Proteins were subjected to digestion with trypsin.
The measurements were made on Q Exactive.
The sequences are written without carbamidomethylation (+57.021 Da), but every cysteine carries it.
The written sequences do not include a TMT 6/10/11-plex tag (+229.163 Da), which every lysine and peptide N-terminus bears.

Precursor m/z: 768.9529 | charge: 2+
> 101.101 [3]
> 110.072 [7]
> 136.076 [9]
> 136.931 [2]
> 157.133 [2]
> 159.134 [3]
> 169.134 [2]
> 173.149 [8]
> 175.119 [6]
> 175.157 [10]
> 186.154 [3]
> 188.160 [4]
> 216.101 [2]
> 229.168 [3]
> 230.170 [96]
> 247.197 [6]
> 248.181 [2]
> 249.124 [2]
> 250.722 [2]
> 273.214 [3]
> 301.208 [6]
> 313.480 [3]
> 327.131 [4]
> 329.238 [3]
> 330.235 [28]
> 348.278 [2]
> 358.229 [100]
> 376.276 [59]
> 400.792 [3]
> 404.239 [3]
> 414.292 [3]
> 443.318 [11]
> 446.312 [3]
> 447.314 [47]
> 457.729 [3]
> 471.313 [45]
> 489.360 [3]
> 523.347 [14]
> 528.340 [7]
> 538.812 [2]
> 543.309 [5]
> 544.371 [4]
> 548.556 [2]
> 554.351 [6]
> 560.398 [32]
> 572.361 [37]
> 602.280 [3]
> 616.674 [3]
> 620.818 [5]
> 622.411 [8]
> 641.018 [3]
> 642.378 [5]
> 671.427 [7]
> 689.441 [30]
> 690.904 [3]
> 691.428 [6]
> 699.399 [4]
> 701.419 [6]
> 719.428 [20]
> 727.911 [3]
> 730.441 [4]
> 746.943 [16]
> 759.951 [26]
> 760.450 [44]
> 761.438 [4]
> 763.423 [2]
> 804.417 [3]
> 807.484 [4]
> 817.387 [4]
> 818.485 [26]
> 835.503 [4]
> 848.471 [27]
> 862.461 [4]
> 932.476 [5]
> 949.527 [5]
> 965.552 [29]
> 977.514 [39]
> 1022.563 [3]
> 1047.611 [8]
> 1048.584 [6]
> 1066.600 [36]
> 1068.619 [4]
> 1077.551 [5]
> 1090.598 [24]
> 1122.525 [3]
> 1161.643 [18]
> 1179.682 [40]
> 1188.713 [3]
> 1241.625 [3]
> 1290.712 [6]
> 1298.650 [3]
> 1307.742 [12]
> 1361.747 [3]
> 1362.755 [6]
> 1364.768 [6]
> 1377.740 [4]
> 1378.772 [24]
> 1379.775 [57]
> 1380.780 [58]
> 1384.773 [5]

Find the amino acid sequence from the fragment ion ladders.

With a charge of 2+, the precursor at m/z 768.9529 amounts to 1535.891 Da as a neutral molecule.

y ladder, starting at 19.018 for water plus a proton, read from the C-terminus:
y1 376.276: +357.258 = K(+229.16)
y2 447.314: +71.038 = A
y3 560.398: +113.084 = L/I
y4 689.441: +129.043 = E
y5 818.485: +129.044 = E
y6 965.552: +147.067 = F
y7 1066.600: +101.048 = T
y8 1179.682: +113.082 = L/I
Final y -> MH+: 357.22 = Q with the terminal +229.16

b-ion ladder, read starting at the N-terminus, from a single proton (1.007):
b1 358.229: +357.222 = Q with the terminal +229.16
b2 471.313: +113.084 = L/I
b3 572.361: +101.048 = T
b4 719.428: +147.067 = F
b5 848.471: +129.043 = E
b6 977.514: +129.043 = E
b7 1090.598: +113.084 = L/I
b8 1161.643: +71.045 = A
Gap from the last b ion to MH+ - H2O: 357.24 = K(+229.16)

Sequence matched: QLTFEEIAK (theoretical mass 1535.896 Da). The mass differences alone cannot distinguish L from I.

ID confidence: 99%
Assignments: {"230.170": "tag ion", "249.124": "internal-TF", "330.235": "a1", "358.229": "b1", "376.276": "y1", "443.318": "a2", "447.314": "y2", "471.313": "b2", "544.371": "a3", "554.351": "b3-H2O", "560.398": "y3", "572.361": "b3", "671.427": "y4-H2O", "689.441": "y4", "701.419": "b4-H2O", "719.428": "b4", "759.951": "parent-H2O++", "760.450": "parent-NH3++", "818.485": "y5", "848.471": "b5", "965.552": "y6", "977.514": "b6", "1048.584": "y7-H2O", "1066.600": "y7", "1090.598": "b7", "1161.643": "b8", "1179.682": "y8"}